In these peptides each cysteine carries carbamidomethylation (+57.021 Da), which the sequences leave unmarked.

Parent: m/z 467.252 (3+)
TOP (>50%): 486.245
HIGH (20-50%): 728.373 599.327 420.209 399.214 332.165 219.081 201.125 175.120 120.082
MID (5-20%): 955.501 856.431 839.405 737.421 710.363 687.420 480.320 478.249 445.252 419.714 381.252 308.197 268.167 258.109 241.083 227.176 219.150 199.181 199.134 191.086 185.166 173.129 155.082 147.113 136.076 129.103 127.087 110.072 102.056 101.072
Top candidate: M[+15.9949]ALLVQELSSHR [almost certain]
Mods: oxidation on M1
Chemical formula: C59H102N18O19S
Protein match: Steroid receptor RNA activator 1 (SRA1, Q9HD15)
Residues: 149-160
Organism: Homo sapiens
Order not shown by the fragments: M1-A2, S10-H11
Assignments: {"486.245": "y4", "599.327": "y5", "175.120": "y1", "728.373": "y6", "219.081": "b2", "201.125": "int. LS", "332.165": "b3", "399.214": "y3", "420.209": "y7-NH3^2", "101.072": "imm Q", "191.086": "a2", "419.714": "y7-H2O^2", "445.252": "b4", "381.252": "b4-CH4SO", "480.320": "b5-CH4SO", "856.431": "y7", "199.181": "int. LL-CO", "839.405": "y7-NH3", "268.167": "b3-CH4SO", "173.129": "int. LS-CO", "110.072": "imm H", "227.176": "int. LL", "955.501": "y8", "102.056": "imm E", "737.421": "b7-CH4SO", "155.082": "b2-CH4SO", "258.109": "int. QE", "710.363": "y6-H2O", "478.249": "y8^2"}

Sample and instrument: The sample comes from Homo sapiens. The sample: material: cell line. The peptides come from proteins digested with trypsin. The experiment used HCD for fragmentation.